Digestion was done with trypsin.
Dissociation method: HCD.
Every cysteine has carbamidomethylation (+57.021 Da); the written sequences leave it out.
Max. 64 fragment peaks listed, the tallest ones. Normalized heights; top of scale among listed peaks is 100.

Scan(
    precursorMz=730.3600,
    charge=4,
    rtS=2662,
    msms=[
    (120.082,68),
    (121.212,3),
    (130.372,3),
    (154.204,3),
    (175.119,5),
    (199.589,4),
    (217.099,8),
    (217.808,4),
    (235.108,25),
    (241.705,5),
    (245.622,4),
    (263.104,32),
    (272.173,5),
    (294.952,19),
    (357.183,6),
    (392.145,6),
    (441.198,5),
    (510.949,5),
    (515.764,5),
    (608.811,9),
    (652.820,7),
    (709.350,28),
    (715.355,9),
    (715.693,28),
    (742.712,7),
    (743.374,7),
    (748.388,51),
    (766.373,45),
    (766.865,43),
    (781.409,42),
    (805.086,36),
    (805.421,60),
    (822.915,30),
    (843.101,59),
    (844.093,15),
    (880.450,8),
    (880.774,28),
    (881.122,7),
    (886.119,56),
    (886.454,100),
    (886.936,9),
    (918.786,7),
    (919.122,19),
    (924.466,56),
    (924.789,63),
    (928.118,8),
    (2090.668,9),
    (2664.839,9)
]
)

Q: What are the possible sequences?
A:
* FDENAVVRNTQINNSWGSEERSLPR (99%)

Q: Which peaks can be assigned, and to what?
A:
- y23³⁺ isotope, 886.454
- immonium F, 120.082
- y21³⁺ isotope, 805.421
- y22³⁺, 843.101
- y24³⁺, 924.466
- y23³⁺, 886.119
- y19³⁺, 748.388
- y13²⁺, 766.373
- y20³⁺, 781.409
- y21³⁺, 805.086
- b2, 263.104
- y14²⁺, 822.915
- y12²⁺, 709.350
- a2, 235.108
- y10²⁺, 608.811
- y18³⁺, 715.355
- y15²⁺, 886.936
- b3, 392.145
- y2, 272.173
- y1, 175.119
- y9²⁺, 515.764